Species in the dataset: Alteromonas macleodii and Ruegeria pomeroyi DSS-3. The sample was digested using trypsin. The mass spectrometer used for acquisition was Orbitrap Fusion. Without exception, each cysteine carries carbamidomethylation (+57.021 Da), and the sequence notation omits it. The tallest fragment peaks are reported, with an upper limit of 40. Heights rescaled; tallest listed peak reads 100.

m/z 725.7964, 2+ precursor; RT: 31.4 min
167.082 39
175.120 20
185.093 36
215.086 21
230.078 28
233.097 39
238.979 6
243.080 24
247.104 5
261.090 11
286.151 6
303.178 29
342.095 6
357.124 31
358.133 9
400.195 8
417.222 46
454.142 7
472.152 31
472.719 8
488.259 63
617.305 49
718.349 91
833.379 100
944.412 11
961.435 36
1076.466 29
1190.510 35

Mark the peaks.
175.120 is y1, 303.178 is y2, 417.222 is y3, 488.259 is y4, 617.305 is y5, 718.349 is y6, 833.379 is y7, 961.435 is y8, 1076.466 is y9, 1190.510 is y10, 261.090 is b2, 286.151 is y2-NH3, 400.195 is y3-NH3, 944.412 is y8-NH3, 243.080 is b2-H2O, 357.124 is b3-H2O, 472.152 is b4-H2O, 233.097 is a2, 230.078 is ND internal

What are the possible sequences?
EMNDQDTEANQR (very strong, 99%)

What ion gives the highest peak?
m/z 833.379 represents y7, namely the last 7 residues (DTEANQR), charge 1+.

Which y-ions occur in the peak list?
y1, y2, y3, y4, y5, y6, y7, y8, y9 and y10.

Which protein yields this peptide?
ABC transporter, ATP-binding/permease protein (SPO2335, Q5LQZ7, Ruegeria pomeroyi), residues 217 to 228.

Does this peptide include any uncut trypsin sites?
There are none.